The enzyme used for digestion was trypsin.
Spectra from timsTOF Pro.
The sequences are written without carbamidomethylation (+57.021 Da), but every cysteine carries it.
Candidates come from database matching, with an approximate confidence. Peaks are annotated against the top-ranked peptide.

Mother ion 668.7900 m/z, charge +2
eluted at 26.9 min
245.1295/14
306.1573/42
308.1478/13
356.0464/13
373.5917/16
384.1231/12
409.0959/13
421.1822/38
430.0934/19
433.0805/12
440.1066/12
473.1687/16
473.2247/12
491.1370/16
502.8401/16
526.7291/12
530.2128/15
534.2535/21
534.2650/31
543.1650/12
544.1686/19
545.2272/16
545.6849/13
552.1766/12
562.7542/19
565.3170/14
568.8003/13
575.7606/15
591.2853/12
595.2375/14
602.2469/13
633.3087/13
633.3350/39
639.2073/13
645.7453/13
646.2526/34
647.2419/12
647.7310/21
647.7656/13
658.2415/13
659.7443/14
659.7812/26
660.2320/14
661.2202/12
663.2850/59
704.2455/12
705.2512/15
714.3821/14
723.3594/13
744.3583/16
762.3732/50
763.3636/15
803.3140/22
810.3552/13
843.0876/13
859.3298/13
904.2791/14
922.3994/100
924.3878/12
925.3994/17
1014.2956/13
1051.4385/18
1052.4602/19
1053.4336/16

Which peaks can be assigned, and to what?
306.1573 → y2
421.1822 → y3
534.2650 → y4
575.7606 → y9++
633.3350 → y5
659.7812 → p-H2O++
704.2455 → b6
744.3583 → y6-H2O
762.3732 → y6
803.3140 → b7
922.3994 → y7
1051.4385 → y8

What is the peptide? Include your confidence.
EGVECEVIN[Deamidated]MR [0.99]